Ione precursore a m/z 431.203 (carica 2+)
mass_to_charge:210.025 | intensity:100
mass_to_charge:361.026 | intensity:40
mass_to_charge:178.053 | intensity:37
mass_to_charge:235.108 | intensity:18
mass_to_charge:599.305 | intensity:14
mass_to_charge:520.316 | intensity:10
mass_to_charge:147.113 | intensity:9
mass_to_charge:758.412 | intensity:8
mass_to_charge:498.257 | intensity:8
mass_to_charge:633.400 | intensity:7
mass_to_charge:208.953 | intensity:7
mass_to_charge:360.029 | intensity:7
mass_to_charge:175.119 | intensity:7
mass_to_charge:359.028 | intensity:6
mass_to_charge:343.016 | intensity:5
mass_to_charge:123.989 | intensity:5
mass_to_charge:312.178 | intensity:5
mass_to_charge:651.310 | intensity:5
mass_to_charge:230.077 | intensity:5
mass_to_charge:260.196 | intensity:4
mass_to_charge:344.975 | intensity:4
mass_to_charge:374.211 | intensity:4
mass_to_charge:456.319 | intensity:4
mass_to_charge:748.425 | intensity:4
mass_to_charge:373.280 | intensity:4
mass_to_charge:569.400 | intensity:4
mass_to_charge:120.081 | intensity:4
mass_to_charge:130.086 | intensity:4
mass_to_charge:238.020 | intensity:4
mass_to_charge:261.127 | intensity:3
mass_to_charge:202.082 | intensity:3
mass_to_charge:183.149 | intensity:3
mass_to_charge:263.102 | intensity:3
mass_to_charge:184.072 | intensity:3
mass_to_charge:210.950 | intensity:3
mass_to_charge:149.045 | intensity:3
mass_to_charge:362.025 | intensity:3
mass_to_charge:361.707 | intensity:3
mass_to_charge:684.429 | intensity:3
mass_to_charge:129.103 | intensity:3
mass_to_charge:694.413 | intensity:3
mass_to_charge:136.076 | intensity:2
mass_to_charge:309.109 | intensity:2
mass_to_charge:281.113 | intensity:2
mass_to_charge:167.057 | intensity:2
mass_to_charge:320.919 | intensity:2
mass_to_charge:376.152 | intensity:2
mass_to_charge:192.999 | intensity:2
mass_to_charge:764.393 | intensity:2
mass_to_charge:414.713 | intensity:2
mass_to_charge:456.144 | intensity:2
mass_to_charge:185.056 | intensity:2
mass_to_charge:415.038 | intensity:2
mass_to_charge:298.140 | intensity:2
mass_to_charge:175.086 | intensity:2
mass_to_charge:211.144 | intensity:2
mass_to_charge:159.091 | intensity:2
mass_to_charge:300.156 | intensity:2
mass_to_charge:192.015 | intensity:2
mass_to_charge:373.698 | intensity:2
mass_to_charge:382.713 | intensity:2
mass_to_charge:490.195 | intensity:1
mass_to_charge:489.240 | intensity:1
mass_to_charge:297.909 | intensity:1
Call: YAEYSTK
Confidence: highly likely
Mods: none
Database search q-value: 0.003
Source protein: Diacylglycerol kinase beta (Dgkb, Q6NS52)
Position in protein: 21-27
Organism: Mus musculus
Observed mass: 860.391 Da
Order not shown by the fragments: Y1-A2, Y4-T6
Ion assignments:
mass_to_charge:210.025 | intensity:100 | assignment:unknown
mass_to_charge:361.026 | intensity:40 | assignment:unknown
mass_to_charge:178.053 | intensity:37 | assignment:unknown
mass_to_charge:235.108 | intensity:18 | assignment:b2
mass_to_charge:599.305 | intensity:14 | assignment:unknown
mass_to_charge:520.316 | intensity:10 | assignment:unknown
mass_to_charge:147.113 | intensity:9 | assignment:y1
mass_to_charge:758.412 | intensity:8 | assignment:unknown
mass_to_charge:498.257 | intensity:8 | assignment:y4
mass_to_charge:633.400 | intensity:7 | assignment:unknown
mass_to_charge:208.953 | intensity:7 | assignment:unknown
mass_to_charge:360.029 | intensity:7 | assignment:unknown
mass_to_charge:175.119 | intensity:7 | assignment:unknown
mass_to_charge:359.028 | intensity:6 | assignment:unknown
mass_to_charge:343.016 | intensity:5 | assignment:unknown
mass_to_charge:123.989 | intensity:5 | assignment:unknown
mass_to_charge:312.178 | intensity:5 | assignment:unknown
mass_to_charge:651.310 | intensity:5 | assignment:unknown
mass_to_charge:230.077 | intensity:5 | assignment:unknown
mass_to_charge:260.196 | intensity:4 | assignment:unknown
mass_to_charge:344.975 | intensity:4 | assignment:unknown
mass_to_charge:374.211 | intensity:4 | assignment:unknown
mass_to_charge:456.319 | intensity:4 | assignment:unknown
mass_to_charge:748.425 | intensity:4 | assignment:unknown
mass_to_charge:373.280 | intensity:4 | assignment:unknown
mass_to_charge:569.400 | intensity:4 | assignment:unknown
mass_to_charge:120.081 | intensity:4 | assignment:unknown
mass_to_charge:130.086 | intensity:4 | assignment:y1-NH3
mass_to_charge:238.020 | intensity:4 | assignment:unknown
mass_to_charge:261.127 | intensity:3 | assignment:unknown
mass_to_charge:202.082 | intensity:3 | assignment:unknown
mass_to_charge:183.149 | intensity:3 | assignment:unknown
mass_to_charge:263.102 | intensity:3 | assignment:unknown
mass_to_charge:184.072 | intensity:3 | assignment:unknown
mass_to_charge:210.950 | intensity:3 | assignment:unknown
mass_to_charge:149.045 | intensity:3 | assignment:unknown
mass_to_charge:362.025 | intensity:3 | assignment:unknown
mass_to_charge:361.707 | intensity:3 | assignment:unknown
mass_to_charge:684.429 | intensity:3 | assignment:unknown
mass_to_charge:129.103 | intensity:3 | assignment:y1-H2O
mass_to_charge:694.413 | intensity:3 | assignment:unknown
mass_to_charge:136.076 | intensity:2 | assignment:Imm-Y
mass_to_charge:309.109 | intensity:2 | assignment:unknown
mass_to_charge:281.113 | intensity:2 | assignment:unknown
mass_to_charge:167.057 | intensity:2 | assignment:unknown
mass_to_charge:320.919 | intensity:2 | assignment:unknown
mass_to_charge:376.152 | intensity:2 | assignment:unknown
mass_to_charge:192.999 | intensity:2 | assignment:unknown
mass_to_charge:764.393 | intensity:2 | assignment:unknown
mass_to_charge:414.713 | intensity:2 | assignment:unknown
mass_to_charge:456.144 | intensity:2 | assignment:unknown
mass_to_charge:185.056 | intensity:2 | assignment:unknown
mass_to_charge:415.038 | intensity:2 | assignment:unknown
mass_to_charge:298.140 | intensity:2 | assignment:unknown
mass_to_charge:175.086 | intensity:2 | assignment:unknown
mass_to_charge:211.144 | intensity:2 | assignment:unknown
mass_to_charge:159.091 | intensity:2 | assignment:unknown
mass_to_charge:300.156 | intensity:2 | assignment:unknown
mass_to_charge:192.015 | intensity:2 | assignment:unknown
mass_to_charge:373.698 | intensity:2 | assignment:unknown
mass_to_charge:382.713 | intensity:2 | assignment:unknown
mass_to_charge:490.195 | intensity:1 | assignment:unknown
mass_to_charge:489.240 | intensity:1 | assignment:unknown
mass_to_charge:297.909 | intensity:1 | assignment:unknown
Further peaks fit a co-eluting peptide: NDLM[Oxidation]LIK, charge 2, m/z 431.74; its peaks: 230.08 = b2 | 260.20 = y2 | 373.28 = y3 | 490.20 = b4 | 520.32 = y4 | 633.40 = y5 | 748.43 = y6

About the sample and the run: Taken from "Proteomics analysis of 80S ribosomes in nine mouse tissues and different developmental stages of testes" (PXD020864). The sample was taken from Mus musculus. Experimental condition: material: brain; time: adult; extract: 80S ribosome (monosome) proteins. The proteins had been digested by trypsin. The peptide ions were fragmented by HCD; the mass spectrometer was Orbitrap Fusion Lumos.